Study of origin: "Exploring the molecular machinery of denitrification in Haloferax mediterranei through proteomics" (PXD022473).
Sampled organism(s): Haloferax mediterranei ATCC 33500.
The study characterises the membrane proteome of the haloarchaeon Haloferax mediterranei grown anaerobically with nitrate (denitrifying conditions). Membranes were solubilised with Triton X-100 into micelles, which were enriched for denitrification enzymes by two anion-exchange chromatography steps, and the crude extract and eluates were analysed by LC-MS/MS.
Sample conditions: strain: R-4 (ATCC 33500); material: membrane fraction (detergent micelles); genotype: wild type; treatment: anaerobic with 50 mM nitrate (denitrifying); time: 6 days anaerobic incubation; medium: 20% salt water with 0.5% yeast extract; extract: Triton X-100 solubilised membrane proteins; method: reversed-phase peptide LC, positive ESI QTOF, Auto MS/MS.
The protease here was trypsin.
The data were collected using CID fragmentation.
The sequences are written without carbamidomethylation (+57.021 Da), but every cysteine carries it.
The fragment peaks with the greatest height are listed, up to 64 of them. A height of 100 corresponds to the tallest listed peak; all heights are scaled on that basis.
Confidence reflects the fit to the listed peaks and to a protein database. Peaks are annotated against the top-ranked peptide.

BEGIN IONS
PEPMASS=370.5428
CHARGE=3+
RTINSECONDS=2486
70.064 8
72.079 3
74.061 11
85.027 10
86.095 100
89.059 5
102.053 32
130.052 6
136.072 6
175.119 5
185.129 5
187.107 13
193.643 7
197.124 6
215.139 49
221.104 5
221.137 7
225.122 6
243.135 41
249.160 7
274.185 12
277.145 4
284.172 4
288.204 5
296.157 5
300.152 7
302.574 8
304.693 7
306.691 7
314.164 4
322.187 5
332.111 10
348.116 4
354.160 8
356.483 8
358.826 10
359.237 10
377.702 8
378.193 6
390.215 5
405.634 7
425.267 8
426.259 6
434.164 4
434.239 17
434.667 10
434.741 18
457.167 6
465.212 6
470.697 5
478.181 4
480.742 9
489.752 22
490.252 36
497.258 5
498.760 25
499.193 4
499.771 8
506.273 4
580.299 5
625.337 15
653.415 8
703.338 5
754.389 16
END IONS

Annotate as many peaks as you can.
y1 at 175.119, y2 at 288.204, y3 at 425.267, y5 at 625.337, y6 at 754.389, y6^2 at 377.702, y7^2 at 434.239, y8^2 at 498.760, b2 at 243.135, y8-18^2 at 489.752, y8-17^2 at 490.252, b2-18 at 225.122, a2 at 215.139, immonium L/I at 86.095, y7^2+i at 434.741

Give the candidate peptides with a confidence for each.
LELEAEHLR
Probability: 0.90

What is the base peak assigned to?
The identity of the m/z 86.095 peak is immonium L/I: the immonium ion of leucine or isoleucine.

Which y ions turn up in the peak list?
y1, y2, y3, y5, y6, y7 and y8.